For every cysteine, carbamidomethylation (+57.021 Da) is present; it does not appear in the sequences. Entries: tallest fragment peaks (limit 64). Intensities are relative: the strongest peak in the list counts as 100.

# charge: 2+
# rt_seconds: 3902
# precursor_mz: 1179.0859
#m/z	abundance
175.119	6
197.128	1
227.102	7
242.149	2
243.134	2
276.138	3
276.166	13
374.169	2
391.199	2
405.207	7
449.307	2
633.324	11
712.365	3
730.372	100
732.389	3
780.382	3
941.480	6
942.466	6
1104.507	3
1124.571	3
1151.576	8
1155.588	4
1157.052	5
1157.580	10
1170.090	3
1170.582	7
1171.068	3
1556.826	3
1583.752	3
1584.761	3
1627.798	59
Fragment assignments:
y1+: 175.119
int PV: 197.128
y2+: 276.166
y3+: 405.207
y5+: 633.324
y6-H2O+: 712.365
y6+: 730.372
y16++: 941.480
y8+: 942.466
b10+: 1104.507
prec-H2O++: 1170.090
prec-NH3++: 1170.582
b15+: 1627.798
Top candidate: TSLSSPPWPEVVLPDPVEETR, carrying a sodium ion in place of a proton (+21.982 Da) at an undetermined site, tentative, 40%; or anything else, tentative, 60%

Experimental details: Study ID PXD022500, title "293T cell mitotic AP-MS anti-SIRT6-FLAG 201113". Origin (species): Homo sapiens. Sample conditions: strain: HEK293T; material: cells; treatment: paclitaxel (mitotic arrest); time: mitosis; medium: DMEM with 10% fetal bovine serum; extract: anti-FLAG immunoprecipitation, in-gel digest. Proteins were digested with trypsin. Instrument: Q Exactive HF; fragmentation: HCD.